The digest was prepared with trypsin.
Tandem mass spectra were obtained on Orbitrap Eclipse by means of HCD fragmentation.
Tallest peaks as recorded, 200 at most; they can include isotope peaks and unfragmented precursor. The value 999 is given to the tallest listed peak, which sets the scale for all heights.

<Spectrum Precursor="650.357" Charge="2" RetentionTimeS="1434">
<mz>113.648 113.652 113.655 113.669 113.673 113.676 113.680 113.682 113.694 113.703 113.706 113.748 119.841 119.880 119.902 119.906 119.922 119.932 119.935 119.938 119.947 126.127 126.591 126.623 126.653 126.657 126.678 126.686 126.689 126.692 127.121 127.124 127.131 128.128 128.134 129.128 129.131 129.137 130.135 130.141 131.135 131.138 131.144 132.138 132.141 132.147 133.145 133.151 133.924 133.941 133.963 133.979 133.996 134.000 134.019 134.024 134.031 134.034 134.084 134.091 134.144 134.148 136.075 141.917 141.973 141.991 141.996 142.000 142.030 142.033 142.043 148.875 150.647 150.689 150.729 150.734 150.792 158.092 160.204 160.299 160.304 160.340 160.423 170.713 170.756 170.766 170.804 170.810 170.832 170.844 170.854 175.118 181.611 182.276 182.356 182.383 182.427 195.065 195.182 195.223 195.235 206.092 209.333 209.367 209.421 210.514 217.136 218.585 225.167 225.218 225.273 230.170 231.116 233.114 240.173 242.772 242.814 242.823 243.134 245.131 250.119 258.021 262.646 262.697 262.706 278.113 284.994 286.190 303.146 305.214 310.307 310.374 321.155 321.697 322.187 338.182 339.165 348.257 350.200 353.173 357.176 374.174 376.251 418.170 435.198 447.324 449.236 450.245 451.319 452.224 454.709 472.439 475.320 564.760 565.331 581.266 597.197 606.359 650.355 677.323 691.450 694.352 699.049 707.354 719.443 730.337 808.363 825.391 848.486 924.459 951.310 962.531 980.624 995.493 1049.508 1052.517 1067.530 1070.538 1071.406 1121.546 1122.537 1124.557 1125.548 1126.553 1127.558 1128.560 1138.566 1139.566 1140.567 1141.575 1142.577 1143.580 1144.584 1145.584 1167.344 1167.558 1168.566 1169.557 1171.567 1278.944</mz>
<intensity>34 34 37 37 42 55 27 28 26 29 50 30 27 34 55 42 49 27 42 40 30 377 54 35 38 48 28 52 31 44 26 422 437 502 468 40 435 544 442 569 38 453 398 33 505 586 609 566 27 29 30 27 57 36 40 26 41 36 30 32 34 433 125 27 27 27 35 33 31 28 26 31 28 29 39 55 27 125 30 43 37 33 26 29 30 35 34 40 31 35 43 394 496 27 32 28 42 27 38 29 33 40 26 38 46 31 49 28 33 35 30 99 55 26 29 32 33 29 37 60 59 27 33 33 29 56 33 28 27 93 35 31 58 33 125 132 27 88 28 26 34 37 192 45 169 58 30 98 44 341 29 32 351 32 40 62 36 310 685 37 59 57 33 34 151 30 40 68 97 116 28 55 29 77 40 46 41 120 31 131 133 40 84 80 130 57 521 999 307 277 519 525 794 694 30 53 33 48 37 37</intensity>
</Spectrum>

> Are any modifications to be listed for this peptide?
Yes, record a TMTpro tag on the N-terminus.

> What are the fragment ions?
126.127 = reporter ion, 127.121 = reporter ion, 127.124 = reporter ion, 127.131 = reporter ion, 128.128 = reporter ion, 128.134 = reporter ion, 129.128 = reporter ion, 129.131 = reporter ion, 129.137 = reporter ion, 130.135 = reporter ion, 130.141 = reporter ion, 131.135 = reporter ion, 131.138 = reporter ion, 131.144 = reporter ion, 132.138 = reporter ion, 132.141 = reporter ion, 132.147 = reporter ion, 133.145 = reporter ion, 133.151 = reporter ion, 134.144 = reporter ion, 134.148 = reporter ion, 136.075 = imm(Y), 158.092 = y1-NH3+, 175.118 = y1+, 305.214 = whole tag, 321.155 = y2-NH3+, 338.182 = y2+, 339.165 = y5-NH3++, 348.257 = a1+, 357.176 = int. LEN, 374.174 = int. MLE, 376.251 = b1+, 435.198 = y3-NH3+, 447.324 = a2+, 452.224 = y3+, 475.320 = b2+, 581.266 = y4+, 606.359 = b3+, 650.355 = parent++, 677.323 = y5-NH3+, 691.450 = a4+, 694.352 = y5+, 719.443 = b4+, 808.363 = y6-NH3+, 825.391 = y6+, 848.486 = b5+, 924.459 = y7+, 962.531 = b6+

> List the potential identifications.
[+304.2071]-AVMLENYR
Confidence: 99%
Also possible: none close

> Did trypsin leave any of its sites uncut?
It has none.

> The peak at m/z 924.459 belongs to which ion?
The peak at m/z 924.459 belongs to y7+, i.e. the last 7 residues (VMLENYR), charge 1+.